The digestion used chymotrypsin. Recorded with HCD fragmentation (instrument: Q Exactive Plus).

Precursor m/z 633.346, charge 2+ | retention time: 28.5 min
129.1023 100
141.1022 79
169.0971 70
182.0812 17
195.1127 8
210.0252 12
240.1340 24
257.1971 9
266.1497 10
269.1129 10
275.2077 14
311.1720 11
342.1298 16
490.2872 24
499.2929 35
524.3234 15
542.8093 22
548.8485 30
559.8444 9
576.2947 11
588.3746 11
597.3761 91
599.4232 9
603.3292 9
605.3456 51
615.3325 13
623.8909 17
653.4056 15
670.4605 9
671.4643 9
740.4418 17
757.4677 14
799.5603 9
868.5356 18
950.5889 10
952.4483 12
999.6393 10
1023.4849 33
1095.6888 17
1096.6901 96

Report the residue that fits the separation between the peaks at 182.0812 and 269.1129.
For a gap of 87.0317, the match is serine (S), with residue mass 87.0320.

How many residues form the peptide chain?
11 residues in total.

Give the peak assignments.
182.0812 = y_1; 269.1129 = y_2; 653.4056 = b_6; 740.4418 = b_7; 868.5356 = b_8; 499.2929 = b_9(2+); 542.8093 = b_10(2+); 490.2872 = b_9-H2O(2+)

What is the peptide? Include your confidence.
LRVVANSKESY [confident]

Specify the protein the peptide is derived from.
Large ribosomal subunit protein eL22 (RPL22, P35268), residues 100 to 110.

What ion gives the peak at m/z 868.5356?
The signal at m/z 868.5356 corresponds to b_8, namely the first 8 residues (LRVVANSK), charge 1+.

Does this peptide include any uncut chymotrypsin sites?
The peptide has 1, after L1.

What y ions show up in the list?
y1 and y2.